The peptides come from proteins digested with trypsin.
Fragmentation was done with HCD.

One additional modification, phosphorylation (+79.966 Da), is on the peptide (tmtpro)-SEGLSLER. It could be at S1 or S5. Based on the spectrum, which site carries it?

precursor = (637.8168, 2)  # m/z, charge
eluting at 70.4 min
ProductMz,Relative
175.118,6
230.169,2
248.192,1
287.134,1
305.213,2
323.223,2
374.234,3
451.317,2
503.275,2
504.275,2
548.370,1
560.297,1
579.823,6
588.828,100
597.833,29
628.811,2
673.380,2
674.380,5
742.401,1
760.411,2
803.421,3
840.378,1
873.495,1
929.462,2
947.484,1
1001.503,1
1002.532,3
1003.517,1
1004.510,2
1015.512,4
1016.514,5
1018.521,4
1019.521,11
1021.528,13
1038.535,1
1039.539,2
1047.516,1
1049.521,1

y4 at 504.275, y6 at 674.380 and y7 at 803.421 can be explained by S1 but not by S5. The peptide is (tmtpro)-S(ph)EGLSLER; the site is S1.

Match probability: 0.99
Fragment annotation: y1 175.118, y4 504.275, y6 674.380, y7 803.421, y2-NH3 287.134, b2-H3PO4 503.275, b3-H3PO4 560.297, b4-H3PO4 673.380, b5-H3PO4 760.411, b5-H2O 840.378, b6-H3PO4 873.495, b7-H3PO4 1002.532, precursor-H3PO4(2+) 588.828, precursor-H2O(2+) 628.811, intact tag 305.213